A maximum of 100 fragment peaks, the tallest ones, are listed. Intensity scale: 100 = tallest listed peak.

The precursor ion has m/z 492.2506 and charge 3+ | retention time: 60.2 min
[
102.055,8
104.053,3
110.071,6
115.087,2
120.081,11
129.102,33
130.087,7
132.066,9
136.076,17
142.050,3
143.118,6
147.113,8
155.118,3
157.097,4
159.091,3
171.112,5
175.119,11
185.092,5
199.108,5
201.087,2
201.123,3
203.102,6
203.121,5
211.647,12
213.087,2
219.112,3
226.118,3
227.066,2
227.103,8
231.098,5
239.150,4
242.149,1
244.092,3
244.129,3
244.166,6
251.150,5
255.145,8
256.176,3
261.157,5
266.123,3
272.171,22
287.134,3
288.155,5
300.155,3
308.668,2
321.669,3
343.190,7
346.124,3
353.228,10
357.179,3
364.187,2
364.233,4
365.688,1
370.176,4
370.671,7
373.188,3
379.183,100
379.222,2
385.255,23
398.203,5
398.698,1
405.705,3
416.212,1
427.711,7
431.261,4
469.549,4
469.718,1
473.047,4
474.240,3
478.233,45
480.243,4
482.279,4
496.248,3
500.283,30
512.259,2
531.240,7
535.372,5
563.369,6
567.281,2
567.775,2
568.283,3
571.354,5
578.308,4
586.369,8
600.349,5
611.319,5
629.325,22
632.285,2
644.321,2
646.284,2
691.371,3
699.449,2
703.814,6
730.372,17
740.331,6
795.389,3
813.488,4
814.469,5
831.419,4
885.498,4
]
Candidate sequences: {"TK[+58.0055]QDLTTEDIPR": 0.75}
Precursor neutral mass: 1473.730 Da
Fragment annotation:
- y4, 500.28
- y3, 385.26
- y2, 272.17
- y5, 629.33
- y6, 730.37
- y1, 175.12
- imm(E), 102.06
- y2-NH3, 255.15
- b4, 531.24
- b3-H2O, 398.20
- y5-H2O, 611.32
- b2, 288.16
- y7, 831.42
- y6-NH3++, 357.18
- b4++, 266.12
- internal TED, 346.12
- b6++, 373.19
- b5, 644.32
- b6-H2O++, 364.19
- y6++, 365.69
- b3, 416.21

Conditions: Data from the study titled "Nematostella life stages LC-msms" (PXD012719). Organism(s): Nematostella vectensis. The peptides result from digestion with trypsin. Spectra were recorded on Q Exactive using HCD fragmentation.